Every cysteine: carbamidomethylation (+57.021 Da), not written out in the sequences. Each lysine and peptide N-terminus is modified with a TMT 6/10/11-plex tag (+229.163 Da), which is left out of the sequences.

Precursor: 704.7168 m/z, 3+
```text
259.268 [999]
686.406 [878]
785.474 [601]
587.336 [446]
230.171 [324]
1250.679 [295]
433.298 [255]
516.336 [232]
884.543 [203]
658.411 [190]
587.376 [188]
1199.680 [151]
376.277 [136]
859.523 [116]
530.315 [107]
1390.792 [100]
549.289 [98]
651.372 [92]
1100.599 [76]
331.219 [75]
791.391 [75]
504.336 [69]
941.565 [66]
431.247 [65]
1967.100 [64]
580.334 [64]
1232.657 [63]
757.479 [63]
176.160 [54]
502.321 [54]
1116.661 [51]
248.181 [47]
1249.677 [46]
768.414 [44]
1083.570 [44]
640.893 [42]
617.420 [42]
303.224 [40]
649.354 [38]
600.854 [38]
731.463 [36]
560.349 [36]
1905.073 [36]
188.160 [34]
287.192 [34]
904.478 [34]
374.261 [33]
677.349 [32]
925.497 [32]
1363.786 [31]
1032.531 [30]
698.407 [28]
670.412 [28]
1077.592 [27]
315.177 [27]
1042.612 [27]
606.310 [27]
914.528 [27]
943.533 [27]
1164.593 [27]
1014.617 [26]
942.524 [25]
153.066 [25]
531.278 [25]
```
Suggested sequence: GSGVGVVVGTGM[+15.9949]NTAM[+15.9949]GK (prob. 90%)
PTMs: oxidation on M12 and oxidation on M16
Formula: C82[13C]8H156N22[15N]2O29S2
Precursor error: +7.8 ppm
Matched intensity: 56%
Bond coverage: 13 of 17
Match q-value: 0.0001
Protein's organism: Bacillus subtilis
Identified fragments: tag ion = 230.171, b1 = 287.192, y1 = 376.277, b3 = 431.247, y2 = 433.298, a4 = 502.321, y3-64 = 516.336, b4 = 530.315, y3 = 580.334, b5 = 587.336, y4-64 = 587.376, y4 = 651.372, a6 = 658.411, b6 = 686.406, a7 = 757.479, b7 = 785.474, b8 = 884.543, b9 = 941.565, a10 = 1014.617, b10 = 1042.612, y10-64 = 1164.593

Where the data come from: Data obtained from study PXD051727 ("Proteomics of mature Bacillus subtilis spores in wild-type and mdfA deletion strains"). Derived from Bacillus subtilis PY79. Recorded for this sample: strain: PY79; material: mature spores; extract: high pH reversed-phase peptide fraction; fraction: 6. The proteins had been digested by trypsin. The spectra were recorded on Orbitrap Fusion.